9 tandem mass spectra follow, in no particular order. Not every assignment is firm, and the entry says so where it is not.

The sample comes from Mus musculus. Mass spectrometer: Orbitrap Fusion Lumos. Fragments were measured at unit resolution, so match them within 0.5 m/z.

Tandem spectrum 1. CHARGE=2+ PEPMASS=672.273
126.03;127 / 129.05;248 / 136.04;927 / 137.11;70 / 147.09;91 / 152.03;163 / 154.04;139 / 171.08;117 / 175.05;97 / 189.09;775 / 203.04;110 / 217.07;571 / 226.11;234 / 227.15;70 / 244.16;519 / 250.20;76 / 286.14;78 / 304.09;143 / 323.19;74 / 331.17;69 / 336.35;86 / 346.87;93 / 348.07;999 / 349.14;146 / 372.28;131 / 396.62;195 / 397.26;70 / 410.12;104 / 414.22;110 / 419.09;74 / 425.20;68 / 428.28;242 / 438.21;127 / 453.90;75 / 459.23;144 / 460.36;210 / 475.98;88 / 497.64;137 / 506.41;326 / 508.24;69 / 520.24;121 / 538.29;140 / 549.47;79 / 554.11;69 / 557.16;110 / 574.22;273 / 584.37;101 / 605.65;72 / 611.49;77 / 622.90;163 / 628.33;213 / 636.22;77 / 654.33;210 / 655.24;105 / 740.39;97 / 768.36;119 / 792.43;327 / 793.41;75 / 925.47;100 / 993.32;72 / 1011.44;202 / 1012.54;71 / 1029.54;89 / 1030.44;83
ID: SESDSS[Phospho]PDSKPK (likely, 80%); or SESDS[Phospho]SPDSKPK (unlikely, 20%)
Observed mass: 1342.531 Da
Explained peaks for the first candidate: a2 (189.09); b2 (217.07); y2 (244.16); y5 (574.22); y1-H2O (129.05); y2-H2O (226.11); y6-NH3 (654.33); y4 (459.23); b3 (304.09); y3 (372.28); y8-H3PO4(2+) (414.22); y6-NH3 isotope (655.24); y8 (925.47); y7-H3PO4 (740.39); y1 (147.09); y10-H3PO4 (1029.54); y6(2+) (336.35); b3-H2O (286.14); b4 (419.09)

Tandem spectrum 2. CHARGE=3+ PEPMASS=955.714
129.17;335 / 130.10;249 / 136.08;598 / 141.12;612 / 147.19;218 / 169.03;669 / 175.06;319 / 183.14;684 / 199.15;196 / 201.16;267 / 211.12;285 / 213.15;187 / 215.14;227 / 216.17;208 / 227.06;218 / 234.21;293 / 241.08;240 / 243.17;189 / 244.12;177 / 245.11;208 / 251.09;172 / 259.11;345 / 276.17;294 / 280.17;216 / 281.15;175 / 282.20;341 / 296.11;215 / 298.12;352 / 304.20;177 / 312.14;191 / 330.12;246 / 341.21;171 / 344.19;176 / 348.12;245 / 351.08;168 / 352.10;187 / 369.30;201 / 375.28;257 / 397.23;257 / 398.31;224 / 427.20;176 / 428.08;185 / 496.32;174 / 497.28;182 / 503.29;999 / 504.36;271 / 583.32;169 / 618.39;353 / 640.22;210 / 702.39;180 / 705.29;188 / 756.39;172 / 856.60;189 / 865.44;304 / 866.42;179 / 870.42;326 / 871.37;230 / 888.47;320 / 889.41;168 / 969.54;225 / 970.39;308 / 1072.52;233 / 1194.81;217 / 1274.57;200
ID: unassigned
Observed mass: 2864.120 Da

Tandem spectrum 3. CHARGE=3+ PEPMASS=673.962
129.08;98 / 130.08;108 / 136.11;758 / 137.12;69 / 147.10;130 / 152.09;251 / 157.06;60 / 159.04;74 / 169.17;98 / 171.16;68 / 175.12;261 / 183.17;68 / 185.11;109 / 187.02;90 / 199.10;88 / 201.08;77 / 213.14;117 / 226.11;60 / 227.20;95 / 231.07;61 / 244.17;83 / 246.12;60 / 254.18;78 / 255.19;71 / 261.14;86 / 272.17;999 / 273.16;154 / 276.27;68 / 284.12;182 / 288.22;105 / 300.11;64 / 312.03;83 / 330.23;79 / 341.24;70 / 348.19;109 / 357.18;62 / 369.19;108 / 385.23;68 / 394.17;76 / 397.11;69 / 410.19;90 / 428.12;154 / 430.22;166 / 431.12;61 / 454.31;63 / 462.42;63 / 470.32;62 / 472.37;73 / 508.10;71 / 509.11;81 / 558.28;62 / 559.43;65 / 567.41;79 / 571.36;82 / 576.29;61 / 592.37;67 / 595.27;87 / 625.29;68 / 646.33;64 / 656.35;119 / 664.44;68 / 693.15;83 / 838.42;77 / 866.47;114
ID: no confident match
Observed mass: 2018.864 Da

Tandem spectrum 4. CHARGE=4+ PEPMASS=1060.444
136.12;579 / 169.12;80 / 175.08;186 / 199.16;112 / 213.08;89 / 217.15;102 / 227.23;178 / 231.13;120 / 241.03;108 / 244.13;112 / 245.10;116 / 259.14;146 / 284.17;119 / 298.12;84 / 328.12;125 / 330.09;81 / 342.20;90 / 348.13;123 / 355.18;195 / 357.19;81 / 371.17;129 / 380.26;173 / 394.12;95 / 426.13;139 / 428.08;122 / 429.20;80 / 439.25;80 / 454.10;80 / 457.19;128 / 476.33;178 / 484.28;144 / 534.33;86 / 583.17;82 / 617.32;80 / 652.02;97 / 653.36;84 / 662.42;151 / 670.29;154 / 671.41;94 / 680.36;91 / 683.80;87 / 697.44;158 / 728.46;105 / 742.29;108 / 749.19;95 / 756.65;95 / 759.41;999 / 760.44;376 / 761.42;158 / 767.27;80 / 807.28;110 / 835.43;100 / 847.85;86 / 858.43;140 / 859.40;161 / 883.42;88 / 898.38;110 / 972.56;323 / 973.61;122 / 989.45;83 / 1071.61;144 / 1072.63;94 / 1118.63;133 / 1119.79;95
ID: no peptide assigned
Observed mass: 4237.747 Da

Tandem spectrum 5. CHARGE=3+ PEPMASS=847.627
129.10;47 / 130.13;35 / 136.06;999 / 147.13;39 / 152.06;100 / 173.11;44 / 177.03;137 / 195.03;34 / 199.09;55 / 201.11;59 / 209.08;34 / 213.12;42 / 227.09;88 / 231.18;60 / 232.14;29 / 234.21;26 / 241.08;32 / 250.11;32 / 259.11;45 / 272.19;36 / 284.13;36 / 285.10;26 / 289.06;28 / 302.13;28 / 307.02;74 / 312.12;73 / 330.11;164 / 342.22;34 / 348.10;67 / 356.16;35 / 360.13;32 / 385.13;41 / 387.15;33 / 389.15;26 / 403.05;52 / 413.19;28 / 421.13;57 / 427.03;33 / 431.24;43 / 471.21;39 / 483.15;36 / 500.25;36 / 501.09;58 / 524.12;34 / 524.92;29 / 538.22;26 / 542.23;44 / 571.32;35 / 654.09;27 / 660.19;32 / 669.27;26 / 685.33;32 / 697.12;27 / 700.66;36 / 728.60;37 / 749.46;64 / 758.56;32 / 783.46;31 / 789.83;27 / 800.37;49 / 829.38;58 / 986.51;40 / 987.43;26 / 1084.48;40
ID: none found
Observed mass: 2539.859 Da

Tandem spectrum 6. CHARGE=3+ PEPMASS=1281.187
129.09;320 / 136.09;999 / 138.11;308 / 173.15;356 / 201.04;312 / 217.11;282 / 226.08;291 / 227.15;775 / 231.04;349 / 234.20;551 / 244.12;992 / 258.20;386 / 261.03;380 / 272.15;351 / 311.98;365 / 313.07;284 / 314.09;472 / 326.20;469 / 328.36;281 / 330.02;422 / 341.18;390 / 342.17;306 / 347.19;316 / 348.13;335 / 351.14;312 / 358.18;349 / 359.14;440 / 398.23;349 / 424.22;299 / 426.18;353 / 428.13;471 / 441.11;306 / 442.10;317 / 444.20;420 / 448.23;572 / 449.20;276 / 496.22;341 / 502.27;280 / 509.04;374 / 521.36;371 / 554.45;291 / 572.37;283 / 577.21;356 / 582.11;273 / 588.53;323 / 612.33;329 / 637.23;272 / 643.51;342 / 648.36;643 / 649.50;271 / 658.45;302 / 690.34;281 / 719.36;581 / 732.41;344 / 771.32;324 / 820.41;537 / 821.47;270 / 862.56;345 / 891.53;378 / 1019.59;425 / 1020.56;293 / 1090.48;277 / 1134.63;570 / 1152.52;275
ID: none found
Observed mass: 3840.539 Da

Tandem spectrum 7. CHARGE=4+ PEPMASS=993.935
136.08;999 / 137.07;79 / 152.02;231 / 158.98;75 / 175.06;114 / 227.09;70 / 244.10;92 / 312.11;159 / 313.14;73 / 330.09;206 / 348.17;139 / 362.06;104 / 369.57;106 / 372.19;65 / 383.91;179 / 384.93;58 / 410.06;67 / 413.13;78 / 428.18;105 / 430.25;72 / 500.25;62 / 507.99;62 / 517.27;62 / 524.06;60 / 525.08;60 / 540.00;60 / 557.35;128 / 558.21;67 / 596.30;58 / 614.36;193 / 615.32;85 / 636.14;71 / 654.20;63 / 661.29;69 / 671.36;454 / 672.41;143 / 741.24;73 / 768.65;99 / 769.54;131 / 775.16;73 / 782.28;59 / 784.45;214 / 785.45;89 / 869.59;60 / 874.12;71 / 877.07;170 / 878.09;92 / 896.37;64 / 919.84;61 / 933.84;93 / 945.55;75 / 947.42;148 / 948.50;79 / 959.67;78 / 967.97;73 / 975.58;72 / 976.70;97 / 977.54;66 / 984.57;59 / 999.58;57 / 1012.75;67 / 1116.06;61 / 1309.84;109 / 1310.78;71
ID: RRPGTVVPGEAAETDSELS[Phospho]AS[Phospho]SS[Phospho]EEELYLGPSGPTR with an M+1 precursor (unlikely, 20%); or RRPGTVVPGEAAETDSELSAS[Phospho]S[Phospho]S[Phospho]EEELYLGPSGPTR with an M+1 precursor (unlikely, 20%); or RRPGTVVPGEAAETDSELS[Phospho]AS[Phospho]S[Phospho]SEEELYLGPSGPTR with an M+1 precursor (unlikely, 20%); or RRPGTVVPGEAAETDSELS[Phospho]ASS[Phospho]S[Phospho]EEELYLGPSGPTR with an M+1 precursor (unlikely, 15%)
Observed mass: 3971.711 Da (M+1 peak)
Explained peaks for the first candidate: immonium Y (136.08); y7 (671.36); y8 (784.45); y6 (614.36); b7(2+) (383.91); b17(2+) (877.07); y9 (947.42); y7 isotope (672.41); y1 (175.06); b27-H3PO4(3+) (976.70); b18(2+) (933.84); y8 isotope (785.45); y6 isotope (615.32); y9 isotope (948.50); y4-NH3 (413.13); b19-H3PO4(2+) (967.97); y4 (430.25); y5 (517.27); y5-NH3 (500.25)

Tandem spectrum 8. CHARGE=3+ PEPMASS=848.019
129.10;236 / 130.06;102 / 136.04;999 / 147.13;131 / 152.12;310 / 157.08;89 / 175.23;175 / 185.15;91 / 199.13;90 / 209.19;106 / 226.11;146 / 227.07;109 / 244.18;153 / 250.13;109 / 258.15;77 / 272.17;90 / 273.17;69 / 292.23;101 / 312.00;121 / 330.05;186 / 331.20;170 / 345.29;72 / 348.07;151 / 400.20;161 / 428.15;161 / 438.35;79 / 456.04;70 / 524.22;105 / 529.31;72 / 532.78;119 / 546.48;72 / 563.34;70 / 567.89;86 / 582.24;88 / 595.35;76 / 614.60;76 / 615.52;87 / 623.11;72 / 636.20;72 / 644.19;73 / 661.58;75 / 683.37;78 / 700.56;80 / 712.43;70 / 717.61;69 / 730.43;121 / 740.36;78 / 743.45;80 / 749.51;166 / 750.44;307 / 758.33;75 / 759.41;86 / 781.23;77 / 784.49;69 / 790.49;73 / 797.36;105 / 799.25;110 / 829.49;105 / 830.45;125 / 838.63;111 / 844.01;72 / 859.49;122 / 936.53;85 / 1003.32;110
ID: DKTES[Phospho]VTSGPLSPEGS[Phospho]PSKS[Phospho]PSK (unlikely, 20%); or DKTES[Phospho]VTSGPLS[Phospho]PEGS[Phospho]PSKSPSK (unlikely, 15%); or DKTESVTSGPLS[Phospho]PEGS[Phospho]PSKS[Phospho]PSK (unlikely, 10%); or DKT[Phospho]ESVTSGPLSPEGS[Phospho]PSKS[Phospho]PSK (unlikely, 10%)
Observed mass: 2541.035 Da
Explained peaks for the first candidate: y1-H2O (129.10); y4-H3PO4 (400.20); b2 (244.18); b2-H2O (226.11); y1 (147.13); b8-H3PO4 (830.45); b5-H3PO4(2+) (272.17); y10(2+) or y11-H3PO4(2+) (582.24); y9-H3PO4 (936.53); b7-H3PO4 (743.45); b6 (740.36); b3 (345.29); y7-H3PO4 (712.43)

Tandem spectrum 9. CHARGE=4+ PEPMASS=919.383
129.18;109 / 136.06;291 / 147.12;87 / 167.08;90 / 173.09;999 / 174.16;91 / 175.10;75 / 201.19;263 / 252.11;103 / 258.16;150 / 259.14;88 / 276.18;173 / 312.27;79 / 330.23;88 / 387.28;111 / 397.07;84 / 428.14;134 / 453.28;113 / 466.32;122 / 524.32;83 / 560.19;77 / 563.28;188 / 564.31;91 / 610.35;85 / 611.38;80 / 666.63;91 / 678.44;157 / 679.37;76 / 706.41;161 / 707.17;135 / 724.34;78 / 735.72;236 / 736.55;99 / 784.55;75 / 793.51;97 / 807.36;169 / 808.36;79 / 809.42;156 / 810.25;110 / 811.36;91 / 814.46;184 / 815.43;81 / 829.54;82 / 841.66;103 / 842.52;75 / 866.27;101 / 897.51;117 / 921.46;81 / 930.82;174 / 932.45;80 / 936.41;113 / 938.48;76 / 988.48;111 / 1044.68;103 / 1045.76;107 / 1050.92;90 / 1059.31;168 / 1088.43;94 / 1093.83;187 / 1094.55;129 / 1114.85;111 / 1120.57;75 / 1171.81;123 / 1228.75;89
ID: SLEETLHNVDLS[Phospho]S[Phospho]DDELPRDEEALEDSAEEK (likely, 70%); or SLEET[Phospho]LHNVDLSS[Phospho]DDELPRDEEALEDSAEEK (unlikely, 15%); or SLEET[Phospho]LHNVDLS[Phospho]SDDELPRDEEALEDSAEEK (unlikely, 10%)
Observed mass: 3673.503 Da
Explained peaks for the first candidate: a2 (173.09); b2 (201.19); y5 (563.28); y2 (276.18); y7 (807.36); y6 (678.44); y14(2+) or b20(3+) (809.42); y2-H2O (258.16); y18(2+) (1045.76); y15(2+) (866.27); b13(2+) (793.51); y5 isotope (564.31); b3 (330.23); y1 (147.12); y16-H2O(2+) (921.46); b3-H2O (312.27); y7 isotope (808.36); b5 (560.19); y6 isotope (679.37)